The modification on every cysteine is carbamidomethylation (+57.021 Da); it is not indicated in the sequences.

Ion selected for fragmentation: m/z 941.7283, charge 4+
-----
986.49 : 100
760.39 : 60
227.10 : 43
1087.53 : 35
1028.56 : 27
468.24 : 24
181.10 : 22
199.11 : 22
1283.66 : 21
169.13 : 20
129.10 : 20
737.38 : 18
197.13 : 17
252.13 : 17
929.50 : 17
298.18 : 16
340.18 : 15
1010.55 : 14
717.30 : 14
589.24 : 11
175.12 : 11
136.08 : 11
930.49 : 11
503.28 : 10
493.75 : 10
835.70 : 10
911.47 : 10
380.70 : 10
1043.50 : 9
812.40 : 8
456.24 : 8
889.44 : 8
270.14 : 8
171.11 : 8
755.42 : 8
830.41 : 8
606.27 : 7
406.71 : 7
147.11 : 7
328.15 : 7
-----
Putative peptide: SSVKTPETVVPTAPELQPSTSTDQPVTPEPTSQATR
Estimated probability: 0.90
Modified residues: none | Monoisotopic mass: 3762.8800 Da | Mass error: +1.1 ppm | Explained intensity: 80% | Taxon: Homo sapiens | Precursor neutral mass: 3762.884 Da
Peak annotations:
* 169.13 = int. VP-CO
* 171.11 = int. TP-CO
* 175.12 = y1
* 181.10 = int. TP-H2O
* 197.13 = int. VP
* 199.11 = int. TP
* 227.10 = int. PE
* 252.13 = int. PTA-H2O
* 270.14 = int. PTA
* 298.18 = int. VPT
* 328.15 = int. TPE
* 340.18 = int. PEL
* 380.70 = y7++
* 406.71 = b8-H2O++
* 456.24 = b9-H2O++
* 468.24 = int. PELQ
* 493.75 = y9++
* 503.28 = b5
* 589.24 = int. PSTSTD
* 760.39 = y7
* 889.44 = y8
* 929.50 = b9
* 986.49 = y9
* 1010.55 = b10-H2O
* 1028.56 = b10
* 1087.53 = y10
* 1283.66 = y12

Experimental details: The sample derives from Homo sapiens. Experimental condition: material: peripheral blood mononuclear cells; treatment: untreated control; extract: nuclear proteins; method: Q Exactive LC-MS/MS. Enzyme used for proteolysis: trypsin. Fragment ions were generated by HCD.